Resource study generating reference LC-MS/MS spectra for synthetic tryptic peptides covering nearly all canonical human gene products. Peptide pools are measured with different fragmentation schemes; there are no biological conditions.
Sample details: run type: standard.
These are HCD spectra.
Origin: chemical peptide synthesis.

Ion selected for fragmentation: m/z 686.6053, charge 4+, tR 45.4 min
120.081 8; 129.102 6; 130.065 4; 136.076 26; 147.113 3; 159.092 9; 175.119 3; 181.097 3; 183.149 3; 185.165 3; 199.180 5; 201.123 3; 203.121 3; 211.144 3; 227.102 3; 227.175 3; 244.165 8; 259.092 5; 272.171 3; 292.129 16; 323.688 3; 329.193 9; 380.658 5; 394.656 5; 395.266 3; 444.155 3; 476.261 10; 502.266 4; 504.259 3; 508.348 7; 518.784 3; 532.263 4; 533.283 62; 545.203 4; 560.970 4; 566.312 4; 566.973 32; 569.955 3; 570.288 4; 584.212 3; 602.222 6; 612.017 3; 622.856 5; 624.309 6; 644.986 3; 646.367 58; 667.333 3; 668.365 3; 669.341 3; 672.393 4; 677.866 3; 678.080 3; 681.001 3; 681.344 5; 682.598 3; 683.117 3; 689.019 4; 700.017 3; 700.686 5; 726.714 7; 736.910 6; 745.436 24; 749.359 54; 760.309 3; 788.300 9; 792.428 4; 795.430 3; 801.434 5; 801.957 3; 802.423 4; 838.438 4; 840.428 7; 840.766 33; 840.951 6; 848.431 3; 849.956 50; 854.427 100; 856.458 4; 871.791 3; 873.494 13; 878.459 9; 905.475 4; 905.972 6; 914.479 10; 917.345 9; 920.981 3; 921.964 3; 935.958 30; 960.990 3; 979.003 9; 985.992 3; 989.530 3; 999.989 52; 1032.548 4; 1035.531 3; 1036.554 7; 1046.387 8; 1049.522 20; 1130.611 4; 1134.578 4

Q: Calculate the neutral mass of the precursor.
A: Taking the proton mass 1.00728 off the m/z and then multiplying by 4 gives 2742.392 Da.

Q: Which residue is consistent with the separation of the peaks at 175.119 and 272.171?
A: That is a gap of 97.052, so it matches proline (P) (residue mass 97.053).

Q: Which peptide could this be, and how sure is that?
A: MVTRGEDTADRPPAPIYQVLGFGPR
Confidence in the match: 99%
Other contenders: none

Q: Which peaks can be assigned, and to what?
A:
854.427,b16^2+
533.283,y5
646.367,y6
749.359,b14^2+
999.989,b18^2+
935.958,b17^2+
136.076,imm(Y)
745.436,y7
1049.522,b19^2+
292.129,internal YQ
873.494,y8
476.261,y4
329.193,y3
120.081,imm(F)
1036.554,y9
624.309,b17^3+
570.288,b16^3+ isotope
838.438,y23^3+
1134.578,b21^2+
502.266,internal PIYQ
532.263,b15^3+
323.688,y6^2+
700.017,b19^3+
211.144,internal PI
569.955,b16^3+
175.119,y1
518.784,y9^2+
203.121,a2
201.123,internal VT
183.149,internal PI-CO
272.171,y2

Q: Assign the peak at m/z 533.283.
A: The ion y5 accounts for m/z 533.283: the last 5 residues (GFGPR), charge 1+.